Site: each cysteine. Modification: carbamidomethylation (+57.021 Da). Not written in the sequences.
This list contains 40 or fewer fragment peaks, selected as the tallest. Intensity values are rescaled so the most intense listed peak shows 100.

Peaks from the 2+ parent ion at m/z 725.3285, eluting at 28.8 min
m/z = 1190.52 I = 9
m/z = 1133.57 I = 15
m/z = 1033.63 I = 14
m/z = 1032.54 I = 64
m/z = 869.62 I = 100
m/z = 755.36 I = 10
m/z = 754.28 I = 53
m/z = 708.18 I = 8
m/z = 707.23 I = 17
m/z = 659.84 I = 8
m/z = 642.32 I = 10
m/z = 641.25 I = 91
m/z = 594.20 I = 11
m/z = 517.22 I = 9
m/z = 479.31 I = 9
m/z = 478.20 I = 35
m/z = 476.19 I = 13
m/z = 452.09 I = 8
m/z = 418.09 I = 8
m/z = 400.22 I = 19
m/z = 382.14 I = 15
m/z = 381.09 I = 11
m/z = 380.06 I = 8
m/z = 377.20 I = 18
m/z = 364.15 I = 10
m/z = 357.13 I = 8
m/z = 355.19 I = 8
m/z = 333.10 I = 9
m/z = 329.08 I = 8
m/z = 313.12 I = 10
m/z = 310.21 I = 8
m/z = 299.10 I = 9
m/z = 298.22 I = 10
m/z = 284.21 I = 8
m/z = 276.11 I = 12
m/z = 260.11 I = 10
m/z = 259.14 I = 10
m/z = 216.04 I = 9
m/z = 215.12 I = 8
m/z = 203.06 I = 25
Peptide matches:
1. SDGGTYDIYTTTR | uncertain
2. SDGGTYDLYTTTR | uncertain
Precursor neutral mass: 1448.642 Da
Ions assigned for the leading candidate: 276.11 [y2]; 377.20 [y3]; 478.20 [y4]; 641.25 [y5]; 754.28 [y6]; 869.62 [y7]; 1032.54 [y8]; 517.22 [y8²⁺]; 1133.57 [y9]; 1190.52 [y10]; 203.06 [b2]; 260.11 [b3]; 418.09 [b5]; 259.14 [y2-NH3]; 400.22 [b5-H2O]; 479.31 [y4 isotope]; 642.32 [y5 isotope]; 755.36 [y6 isotope]; 1033.63 [y8 isotope]

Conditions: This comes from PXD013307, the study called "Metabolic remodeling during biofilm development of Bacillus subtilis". The sample is from Bacillus subtilis subsp. subtilis NCIB 3610 = ATCC 6051 = DSM 10. Sample details: strain: NCIB 3610; material: pellicle biofilm cells; time: 28 h. Cleaved with trypsin. Peptide fragmentation: HCD. Fragment tolerance: 0.5 m/z.